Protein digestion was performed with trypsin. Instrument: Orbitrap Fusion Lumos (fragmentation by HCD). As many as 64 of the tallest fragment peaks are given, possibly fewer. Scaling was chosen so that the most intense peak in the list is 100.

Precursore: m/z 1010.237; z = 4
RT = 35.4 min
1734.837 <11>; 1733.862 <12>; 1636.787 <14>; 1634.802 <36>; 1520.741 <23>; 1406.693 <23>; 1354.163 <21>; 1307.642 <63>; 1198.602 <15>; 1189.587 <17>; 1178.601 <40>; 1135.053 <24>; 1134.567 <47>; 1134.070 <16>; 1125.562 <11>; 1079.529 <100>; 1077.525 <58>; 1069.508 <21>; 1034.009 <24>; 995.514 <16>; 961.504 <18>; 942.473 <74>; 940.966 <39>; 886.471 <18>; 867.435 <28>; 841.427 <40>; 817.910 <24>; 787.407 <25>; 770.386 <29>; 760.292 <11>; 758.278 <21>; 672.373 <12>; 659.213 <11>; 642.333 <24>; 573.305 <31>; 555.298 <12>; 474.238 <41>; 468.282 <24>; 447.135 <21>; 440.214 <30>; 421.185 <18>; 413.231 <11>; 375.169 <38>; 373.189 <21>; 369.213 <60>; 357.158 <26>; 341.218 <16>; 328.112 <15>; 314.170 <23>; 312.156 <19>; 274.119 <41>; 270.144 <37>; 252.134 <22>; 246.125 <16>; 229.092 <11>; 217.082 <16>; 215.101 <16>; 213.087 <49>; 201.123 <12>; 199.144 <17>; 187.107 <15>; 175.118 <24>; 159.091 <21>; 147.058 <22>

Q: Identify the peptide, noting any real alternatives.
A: {"VTC(pam)VVVDVSEDDPDVQISWFVNNVEVHTAQTQTHR": 0.90}

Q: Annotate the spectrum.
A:
* 175.118 = y1+ +R
* 642.333 = y5+
* 770.386 = y6+ +Q
* 841.427 = y7+ +A
* 942.473 = y8+ +T
* 1079.529 = y9+ +H
* 1178.601 = y10+ +V
* 1307.642 = y11+ +E
* 1406.693 = y12+ +V
* 1520.741 = y13+ +N
* 1634.802 = y14+ +N
* 817.910 = y14++
* 1733.862 = y15+ +V
* 867.435 = y15++
* 940.966 = y16++ +F
* 1034.009 = y17++ +W
* 1077.525 = y18++ +S
* 1134.070 = y19++ +I
* 201.123 = b2+ +VT
* 375.169 = b3+ +C(pam)
* 474.238 = b4+ +V
* 573.305 = b5+ +V
* 672.373 = b6+ +V
* 787.407 = b7+ +D
* 886.471 = b8+ +V
* 1125.562 = y19-NH3++
* 1189.587 = y20-NH3++
* 357.158 = b3-H2O+
* 555.298 = b5-H2O+
* 187.107 = internal-VS
* 199.144 = internal-VV
* 213.087 = internal-DP
* 215.101 = internal-VD
* 217.082 = internal-SE
* 229.092 = internal-NN
* 246.125 = internal-SW-CO
* 274.119 = internal-SW
* 312.156 = internal-PDV
* 314.170 = internal-VVD
* 328.112 = internal-DDP
* 341.218 = internal-VQI
* 373.189 = internal-C(pam)VV
* 421.185 = internal-SWF
* 440.214 = internal-PDVQ
* 447.135 = internal-SEDD
* 159.091 = imm(W)

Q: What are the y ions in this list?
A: y1, y5, y6, y7, y8, y9, y10, y11, y12, y13, y14, y15, y16, y17, y18 and y19.

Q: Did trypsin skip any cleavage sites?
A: None present.

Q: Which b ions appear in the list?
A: b2, b3, b4, b5, b6, b7 and b8.

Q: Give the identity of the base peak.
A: The ion observed at m/z 1079.529 is y9+. It represents the last 9 residues (HTAQTQTHR), charge 1+.